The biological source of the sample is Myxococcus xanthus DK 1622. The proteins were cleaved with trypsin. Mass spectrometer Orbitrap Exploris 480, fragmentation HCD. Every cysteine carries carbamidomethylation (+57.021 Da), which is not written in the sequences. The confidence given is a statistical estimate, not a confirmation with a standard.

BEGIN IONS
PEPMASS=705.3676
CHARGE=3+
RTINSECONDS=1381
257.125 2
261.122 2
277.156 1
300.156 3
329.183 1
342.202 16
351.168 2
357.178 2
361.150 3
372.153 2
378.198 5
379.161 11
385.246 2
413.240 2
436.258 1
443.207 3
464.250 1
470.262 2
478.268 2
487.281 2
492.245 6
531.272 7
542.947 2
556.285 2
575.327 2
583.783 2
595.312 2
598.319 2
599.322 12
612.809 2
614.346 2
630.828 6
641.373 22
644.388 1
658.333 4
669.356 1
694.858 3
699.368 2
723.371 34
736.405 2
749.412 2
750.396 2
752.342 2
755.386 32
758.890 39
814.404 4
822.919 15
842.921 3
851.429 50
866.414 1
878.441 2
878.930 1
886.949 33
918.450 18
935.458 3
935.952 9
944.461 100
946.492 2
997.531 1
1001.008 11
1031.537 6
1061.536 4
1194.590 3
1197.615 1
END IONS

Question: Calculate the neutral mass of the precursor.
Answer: That works out to 2113.081 Da: (m/z − 1.00728) × 3.

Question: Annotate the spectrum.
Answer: 257.125 (int(AGQ)), 300.156 (int(LDA)), 342.202 (b3), 357.178 (int(LDAG)), 372.153 (int(DAGQ)), 385.246 (a4), 413.240 (b4), 470.262 (b5), 478.268 (y8-H2O²⁺), 595.312 (y10²⁺), 598.319 (b6), 630.828 (y11²⁺), 644.388 (y5), 669.356 (b7), 694.858 (y12²⁺), 699.368 (p-H2O³⁺), 723.371 (y13²⁺), 758.890 (y14²⁺), 814.404 (y15-NH3²⁺), 822.919 (y15²⁺), 842.921 (y16-NH3²⁺), 851.429 (y16²⁺), 878.441 (y17-NH3²⁺), 886.949 (y17²⁺), 935.458 (y18-H2O²⁺), 935.952 (y18-NH3²⁺), 944.461 (y18²⁺), 1001.008 (y19²⁺)

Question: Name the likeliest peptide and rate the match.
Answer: LLDAGQAGQASESLEAIRER (99%)

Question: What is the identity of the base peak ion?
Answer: The ion at m/z 944.461 is y18²⁺, corresponding to the last 18 residues (DAGQAGQASESLEAIRER), charge 2+.

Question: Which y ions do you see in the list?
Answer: y5, y10, y11, y12, y13, y14, y15, y16, y17, y18 and y19.

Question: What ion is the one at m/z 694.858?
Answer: m/z 694.858 corresponds to y12²⁺, i.e. the last 12 residues (QASESLEAIRER), charge 2+.

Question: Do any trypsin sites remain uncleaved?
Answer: 1, C-terminal to R18.